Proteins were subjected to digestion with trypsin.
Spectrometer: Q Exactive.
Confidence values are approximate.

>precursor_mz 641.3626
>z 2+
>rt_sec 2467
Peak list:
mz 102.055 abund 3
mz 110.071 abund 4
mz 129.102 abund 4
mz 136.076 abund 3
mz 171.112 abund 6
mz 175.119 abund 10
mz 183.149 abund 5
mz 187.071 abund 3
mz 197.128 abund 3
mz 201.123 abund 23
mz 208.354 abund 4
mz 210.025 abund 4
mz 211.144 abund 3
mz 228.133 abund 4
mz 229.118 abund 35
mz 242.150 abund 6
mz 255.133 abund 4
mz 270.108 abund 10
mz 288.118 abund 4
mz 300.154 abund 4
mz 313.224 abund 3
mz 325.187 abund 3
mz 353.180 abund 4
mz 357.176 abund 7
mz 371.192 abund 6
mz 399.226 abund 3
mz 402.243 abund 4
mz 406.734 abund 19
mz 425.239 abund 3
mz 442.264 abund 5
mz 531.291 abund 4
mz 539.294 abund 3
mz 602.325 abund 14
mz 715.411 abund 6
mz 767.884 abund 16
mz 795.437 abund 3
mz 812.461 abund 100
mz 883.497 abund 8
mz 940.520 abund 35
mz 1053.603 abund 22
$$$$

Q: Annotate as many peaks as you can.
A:
- y(1) +R, 175.12
- y(3) +NI, 402.24
- y(4) +E, 531.29
- y(5) +A, 602.33
- y(6) +I, 715.41
- y(7) +P, 812.46
- y(7)²⁺, 406.73
- y(8) +A, 883.50
- y(9) +G, 940.52
- y(10) +L, 1053.60
- b(2) +VE, 229.12
- b(4) +LG, 399.23
- y(7)-NH3, 795.44
- a(2), 201.12
- internal-LG, 171.11
- internal-PI-CO, 183.15
- internal-PI, 211.14
- internal-NI, 228.13
- internal-LGA, 242.15
- internal-ELG, 300.15
- internal-ENI, 357.18
- internal-ELGA, 371.19
- immonium E, 102.06

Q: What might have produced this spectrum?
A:
1. VELGAPIAENIR	0.99